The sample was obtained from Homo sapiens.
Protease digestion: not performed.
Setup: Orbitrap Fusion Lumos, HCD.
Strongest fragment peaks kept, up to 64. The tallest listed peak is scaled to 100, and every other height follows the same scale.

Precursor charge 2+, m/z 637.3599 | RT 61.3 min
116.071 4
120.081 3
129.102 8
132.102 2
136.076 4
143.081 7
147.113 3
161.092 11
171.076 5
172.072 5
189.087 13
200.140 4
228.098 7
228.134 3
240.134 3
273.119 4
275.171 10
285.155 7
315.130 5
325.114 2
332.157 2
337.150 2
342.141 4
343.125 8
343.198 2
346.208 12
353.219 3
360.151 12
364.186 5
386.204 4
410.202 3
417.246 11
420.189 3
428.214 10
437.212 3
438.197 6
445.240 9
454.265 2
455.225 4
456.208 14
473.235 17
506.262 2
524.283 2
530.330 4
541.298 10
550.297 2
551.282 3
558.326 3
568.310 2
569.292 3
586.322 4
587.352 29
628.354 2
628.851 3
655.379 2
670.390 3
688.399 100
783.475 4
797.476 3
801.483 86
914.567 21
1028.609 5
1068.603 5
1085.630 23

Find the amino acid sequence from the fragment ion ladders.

Given a precursor m/z of 637.3599 and a charge of 2+, the neutral mass equals 1272.705 Da.

Reading the y ions from the C-terminus, with water plus a proton (19.018) as the start:
y1 147.113: +128.095 = K
y(n) 275.171: +128.058 = possibly Q, or A + G (order not shown)
y(n) 346.208: +71.037 = A
y(n) 417.246: +71.038 = A
y(n) 530.330: +113.084 = L/I
y(n) 587.352: +57.022 = G
y(n) 688.399: +101.047 = T
y(n) 801.483: +113.084 = L/I
y(n) 914.567: +113.084 = L/I
y(n) 1028.609: +114.042 = N
y(n) 1085.630: +57.021 = G
The whole peptide (MH+) lies 188.08 above the last y ion, matching possibly S + T (order not shown)

b series, read from the N-terminus, beginning at a proton (1.007):
b2 189.087: +188.080 = possibly G + M, or S + T (order not shown)
b4 360.151: +171.064 = possibly G + N (order not shown)
b5 473.235: +113.084 = L/I
b6 586.322: +113.087 = L/I

What the steps support is [gap 188.080]GNLLTGLAA[gap 128.058]K; they leave the rest open. L stands for leucine or isoleucine, which have the same mass.

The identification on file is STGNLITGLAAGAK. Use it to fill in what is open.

188.080: ST, 188.080 by calculation
128.058: GA, 128.059 by calculation
Whole peptide: calculated 1272.704 Da, measured 1272.705.

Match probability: 99%
Ion assignments: 129.10 (y1-H2O) | 143.08 (int. AA) | 147.11 (y1) | 161.09 (a2) | 171.08 (b2-H2O) | 172.07 (int. GN) | 189.09 (b2) | 200.14 (y2-H2O) | 228.10 (b3-H2O) | 228.13 (int. NL) | 273.12 (int. TGN) | 275.17 (y3) | 285.16 (int. GNL) | 332.16 (a4) | 342.14 (b4-H2O) | 343.13 (b4-NH3) | 343.20 (int. TGLA) | 346.21 (y4) | 360.15 (b4) | 386.20 (int. TGNL) | 417.25 (y5) | 445.24 (a5) | 455.23 (b5-H2O) | 456.21 (b5-NH3) | 473.24 (b5) | 530.33 (y6) | 558.33 (a6) | 568.31 (b6-H2O) | 569.29 (b6-NH3) | 586.32 (b6) | 587.35 (y7) | 628.35 (precursor-H2O^2+) | 628.85 (precursor-NH3^2+) | 670.39 (y8-H2O) | 688.40 (y8) | 783.48 (y9-H2O) | 801.48 (y9) | 914.57 (y10) | 1028.61 (y11) | 1068.60 (y12-NH3) | 1085.63 (y12)